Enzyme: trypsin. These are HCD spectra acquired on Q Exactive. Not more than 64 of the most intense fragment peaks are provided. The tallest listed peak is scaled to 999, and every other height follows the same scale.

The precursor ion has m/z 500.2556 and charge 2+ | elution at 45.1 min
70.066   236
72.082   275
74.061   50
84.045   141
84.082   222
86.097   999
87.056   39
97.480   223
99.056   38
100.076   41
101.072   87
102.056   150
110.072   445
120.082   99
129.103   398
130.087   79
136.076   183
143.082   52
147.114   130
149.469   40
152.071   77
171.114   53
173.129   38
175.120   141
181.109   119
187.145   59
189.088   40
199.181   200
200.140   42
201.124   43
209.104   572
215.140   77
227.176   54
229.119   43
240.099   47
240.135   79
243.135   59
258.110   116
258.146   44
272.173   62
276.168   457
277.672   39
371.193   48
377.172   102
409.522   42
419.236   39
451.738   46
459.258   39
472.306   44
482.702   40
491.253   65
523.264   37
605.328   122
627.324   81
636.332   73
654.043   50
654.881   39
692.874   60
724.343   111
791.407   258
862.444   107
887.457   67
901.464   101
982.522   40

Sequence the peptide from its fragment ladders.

At charge 2+, a precursor m/z of 500.2556 gives a neutral mass of 998.497 Da.

Take water plus a proton (19.018) as the start and read the y series from the C-terminus:
y1 175.120: +156.102 = R
y2 276.168: +101.048 = T
y(n) 605.328: +329.160 = unidentified residues
y(n) 791.407: +186.079 = W
y(n) 862.444: +71.037 = A
Gap between the last y ion and the whole peptide (MH+): 137.06 = H

b-ion ladder, read starting at the N-terminus, from a single proton (1.007):
b2 209.104: +208.097 = perhaps A + H (order unknown)
b(n) 724.343: +515.239 = unidentified residues
Taking water and the last b ion from MH+ leaves 257.15 = perhaps E + K, or R + T (order unknown)

Sequence with mass gaps: HAW[329.160 Da]TR.

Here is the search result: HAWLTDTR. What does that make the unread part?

329.160: LTD, 329.159 by calculation
Whole peptide: calculated 998.493 Da, measured 998.497.

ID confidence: near certain
Peak assignments: 175.120 is y1, 276.168 is y2, 605.328 is y5, 791.407 is y6, 862.444 is y7, 209.104 is b2, 724.343 is b6, 377.172 is b3-H2O, 181.109 is a2, 491.253 is p-H2O++, 187.145 is int(LT-CO), 215.140 is int(LT), 74.061 is T immonium, 86.097 is L/I immonium, 110.072 is H immonium